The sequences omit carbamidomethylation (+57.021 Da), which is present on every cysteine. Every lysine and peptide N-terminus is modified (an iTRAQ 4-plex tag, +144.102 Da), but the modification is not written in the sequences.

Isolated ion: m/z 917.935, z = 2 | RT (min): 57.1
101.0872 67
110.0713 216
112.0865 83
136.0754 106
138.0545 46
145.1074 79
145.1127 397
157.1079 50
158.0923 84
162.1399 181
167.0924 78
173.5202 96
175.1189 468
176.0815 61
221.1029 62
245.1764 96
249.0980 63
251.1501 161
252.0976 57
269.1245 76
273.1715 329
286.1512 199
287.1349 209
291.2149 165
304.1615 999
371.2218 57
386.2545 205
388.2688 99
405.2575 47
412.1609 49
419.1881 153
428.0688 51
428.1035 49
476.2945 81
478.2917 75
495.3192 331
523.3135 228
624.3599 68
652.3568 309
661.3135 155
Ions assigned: {"y1 +R": 175.1189, "y2 +E": 304.1615, "y3 +D": 419.1881, "y5 +LE": 661.3135, "b1 +Q": 273.1715, "b2 +L": 386.2545, "b3 +H": 523.3135, "b4 +E": 652.3568, "y1-H2O": 157.1079, "y1-NH3": 158.0923, "y2-H2O": 286.1512, "y2-NH3": 287.1349, "a1": 245.1764, "a3": 495.3192, "a4": 624.3599, "internal LH": 251.1501, "H immonium": 110.0713, "R-NH3 immonium": 112.0865, "Y immonium": 136.0754}
Proposed sequence: QLHEYETELEDER, 0.99
Modified residues: only the fixed ones
Elemental formula: C75[13C]3H119N20[15N]O30
Theoretical neutral mass: 1833.8503 Da
Share of listed intensity explained: 70%
Backbone bonds with an ion: 8 of 12
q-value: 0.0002
Residues whose order the peaks leave open: Y5-E8, L9-E10

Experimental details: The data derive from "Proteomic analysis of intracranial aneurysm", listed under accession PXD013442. The specimen is from Homo sapiens. Experimental condition: material: brain vessel tissue; groups in itraq mix: control and three intracranial aneurysm subgroups (pooled). Enzyme used for proteolysis: trypsin. Acquired on LTQ Orbitrap with HCD.